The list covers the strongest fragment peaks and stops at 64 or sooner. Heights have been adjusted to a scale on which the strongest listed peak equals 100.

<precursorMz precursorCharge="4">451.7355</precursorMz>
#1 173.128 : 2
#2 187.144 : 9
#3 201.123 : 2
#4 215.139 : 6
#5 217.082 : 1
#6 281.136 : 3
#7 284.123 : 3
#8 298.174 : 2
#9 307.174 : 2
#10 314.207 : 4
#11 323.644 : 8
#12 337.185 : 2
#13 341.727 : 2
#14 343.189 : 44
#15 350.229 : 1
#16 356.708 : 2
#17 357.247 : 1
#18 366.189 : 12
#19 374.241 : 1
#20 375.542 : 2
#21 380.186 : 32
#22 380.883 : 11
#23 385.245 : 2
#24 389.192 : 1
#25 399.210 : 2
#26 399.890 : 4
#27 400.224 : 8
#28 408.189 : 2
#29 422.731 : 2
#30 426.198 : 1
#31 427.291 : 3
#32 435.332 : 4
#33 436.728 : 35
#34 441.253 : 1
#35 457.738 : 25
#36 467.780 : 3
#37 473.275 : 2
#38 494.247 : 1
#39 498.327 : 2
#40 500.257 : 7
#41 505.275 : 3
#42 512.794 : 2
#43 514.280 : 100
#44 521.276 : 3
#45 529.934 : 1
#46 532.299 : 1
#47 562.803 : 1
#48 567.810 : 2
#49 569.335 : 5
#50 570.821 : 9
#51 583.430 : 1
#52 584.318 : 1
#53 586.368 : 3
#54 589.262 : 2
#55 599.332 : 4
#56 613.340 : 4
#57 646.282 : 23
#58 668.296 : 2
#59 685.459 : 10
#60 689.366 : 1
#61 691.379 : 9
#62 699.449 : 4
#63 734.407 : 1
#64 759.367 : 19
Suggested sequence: EAKDYGLIDSVITSHR - almost certain
Modifications: none | Chemical formula: C78H126N22O27 | Monoisotopic mass: 1802.9163 Da | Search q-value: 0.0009 | Residues whose order the peaks leave open: E1-Y5, S14-R16
Peak labels:
399.210  y(3)
500.257  y(4)
613.340  y(5)
307.174  y(5) 2+
356.708  y(6) 2+
400.224  y(7) 2+
457.738  y(8) 2+
514.280  y(9) 2+
343.189  y(9) 3+
570.821  y(10) 2+
380.883  y(10) 3+
599.332  y(11) 2+
399.890  y(11) 3+
389.192  b(7) 2+
505.275  y(9)-H2O 2+
426.198  b(4)-H2O
589.262  b(5)-H2O
646.282  b(6)-H2O
323.644  b(6)-H2O 2+
759.367  b(7)-H2O
380.186  b(7)-H2O 2+
436.728  b(8)-H2O 2+
494.247  b(9)-H2O 2+
187.144  internal-IT-CO
215.139  internal-IT
314.207  internal-VIT

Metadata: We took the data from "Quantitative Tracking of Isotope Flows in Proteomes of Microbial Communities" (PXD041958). The study develops a proteomic stable isotope probing method that identifies and quantifies 15N incorporation into thousands of proteins from microbial community samples. It was validated with acid mine drainage biofilm standards of known 15N enrichment and then used to follow 15N flow from established into regrowing biofilms over time. These runs are repeat injections of one dynamic SIP sample at the first time point. Chemoautotrophic acid mine drainage biofilms grown in laboratory bioreactors with (15NH4)2SO4 as nitrogen source; whole-cell protein extract digested and analysed by LC-MS/MS on an LTQ Orbitrap Velos with Orbitrap MS2. Sample conditions: organism: acid mine drainage microbial community; material: biofilm; time: time point 0; setting: laboratory bioreactor, 40 °C, aerobic. Cleavage enzyme: trypsin. Fragmentation by CID; spectra measured on LTQ Orbitrap Velos.